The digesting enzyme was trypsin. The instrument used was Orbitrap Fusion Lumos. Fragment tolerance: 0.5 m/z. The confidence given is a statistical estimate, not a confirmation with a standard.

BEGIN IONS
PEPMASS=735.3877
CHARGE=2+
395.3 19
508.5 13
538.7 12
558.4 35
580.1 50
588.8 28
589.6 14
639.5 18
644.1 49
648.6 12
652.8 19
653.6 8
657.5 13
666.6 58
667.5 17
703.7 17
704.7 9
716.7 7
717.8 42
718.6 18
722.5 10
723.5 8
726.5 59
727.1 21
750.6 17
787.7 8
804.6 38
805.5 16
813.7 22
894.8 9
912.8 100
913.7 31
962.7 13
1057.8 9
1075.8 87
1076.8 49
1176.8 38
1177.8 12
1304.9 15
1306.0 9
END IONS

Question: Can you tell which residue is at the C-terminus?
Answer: Phenylalanine, F.

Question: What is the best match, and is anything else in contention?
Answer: LPSPLGTFVYTQF
Probability correct: 0.99

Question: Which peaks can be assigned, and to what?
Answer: 395.3 [y3 or b4] | 508.5 [b5] | 558.4 [y4] | 639.5 [y5-H2O] | 648.6 [b7-H2O] | 657.5 [y5] | 666.6 [b7] | 667.5 [b7 iso1] | 726.5 [precursor-H2O++] | 804.6 [y6] | 805.5 [y6 iso1] | 813.7 [b8] | 894.8 [b9-H2O] | 912.8 [b9] | 913.7 [b9 iso1] | 962.7 [y8] | 1057.8 [b10-H2O] | 1075.8 [y9 or b10] | 1176.8 [b11] | 1177.8 [b11 iso1] | 1304.9 [b12] | 1306.0 [b12 iso1]

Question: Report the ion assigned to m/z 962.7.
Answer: mz=962.7; ion=y8; description=the last 8 residues (GTFVYTQF), charge 1+

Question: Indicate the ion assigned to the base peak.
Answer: That peak, m/z 912.8, is b9: the first 9 residues (LPSPLGTFV), charge 1+.